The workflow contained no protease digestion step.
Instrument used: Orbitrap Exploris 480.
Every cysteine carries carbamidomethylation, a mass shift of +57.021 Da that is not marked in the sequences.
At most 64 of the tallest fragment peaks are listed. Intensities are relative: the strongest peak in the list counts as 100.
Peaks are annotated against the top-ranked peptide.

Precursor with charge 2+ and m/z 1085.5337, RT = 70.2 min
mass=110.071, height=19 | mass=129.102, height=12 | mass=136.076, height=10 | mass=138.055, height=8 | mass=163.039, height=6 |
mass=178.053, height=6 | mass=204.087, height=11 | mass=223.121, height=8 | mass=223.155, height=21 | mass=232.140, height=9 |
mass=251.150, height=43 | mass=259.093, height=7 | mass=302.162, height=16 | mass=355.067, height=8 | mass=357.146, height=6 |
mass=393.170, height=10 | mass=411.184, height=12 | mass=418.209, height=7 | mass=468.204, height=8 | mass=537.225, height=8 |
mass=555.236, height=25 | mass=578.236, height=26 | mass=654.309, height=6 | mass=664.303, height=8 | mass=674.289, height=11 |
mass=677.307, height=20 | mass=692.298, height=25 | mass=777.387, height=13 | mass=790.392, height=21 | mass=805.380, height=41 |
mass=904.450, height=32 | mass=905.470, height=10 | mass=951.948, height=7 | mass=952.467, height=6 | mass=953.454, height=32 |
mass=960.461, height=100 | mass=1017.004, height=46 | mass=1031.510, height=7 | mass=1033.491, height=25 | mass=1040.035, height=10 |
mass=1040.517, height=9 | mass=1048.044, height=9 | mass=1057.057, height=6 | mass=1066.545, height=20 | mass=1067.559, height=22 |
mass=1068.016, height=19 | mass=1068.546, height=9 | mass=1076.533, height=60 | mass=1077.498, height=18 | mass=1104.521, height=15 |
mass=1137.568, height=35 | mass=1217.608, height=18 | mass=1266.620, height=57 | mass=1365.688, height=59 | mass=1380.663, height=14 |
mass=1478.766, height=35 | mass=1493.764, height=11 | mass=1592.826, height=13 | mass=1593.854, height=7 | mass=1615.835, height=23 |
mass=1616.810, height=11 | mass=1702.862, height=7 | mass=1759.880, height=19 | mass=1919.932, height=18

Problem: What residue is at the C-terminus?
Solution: Glycine (G)

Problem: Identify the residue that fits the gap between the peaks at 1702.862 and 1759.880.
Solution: The peaks are 57.018 apart, matching glycine (G) with residue mass 57.021.

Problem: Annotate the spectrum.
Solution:
232.140,y2 +RG
418.209,y4 +GE
578.236,y5 +C
677.307,y6 +V
790.392,y7 +L
953.454,y8 +Y
1066.545,y9 +L
1137.568,y10 +A
1266.620,y11 +E
1365.688,y12 +V
1478.766,y13 +L
1615.835,y14 +H
1702.862,y15 +S
1759.880,y16 +G
1919.932,y17 +C
960.461,y17^2+
1017.004,y18^2+ +L
251.150,b2 +HL
411.184,b3 +C
468.204,b4 +G
555.236,b5 +S
692.298,b6 +H
805.380,b7 +L
904.450,b8 +V
1033.491,b9 +E
1104.521,b10 +A
1217.608,b11 +L
1380.663,b12 +Y
1493.764,b13 +L
1592.826,b14 +V
951.948,y17-17^2+
393.170,b3-18
537.225,b5-18
674.289,b6-18
223.155,a2
664.303,a6
777.387,a7
1076.533,p-18^2+
110.071,imm(H)
136.076,imm(Y)

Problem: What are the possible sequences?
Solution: HLCGSHLVEALYLVCGERG
Confidence in the match: 0.99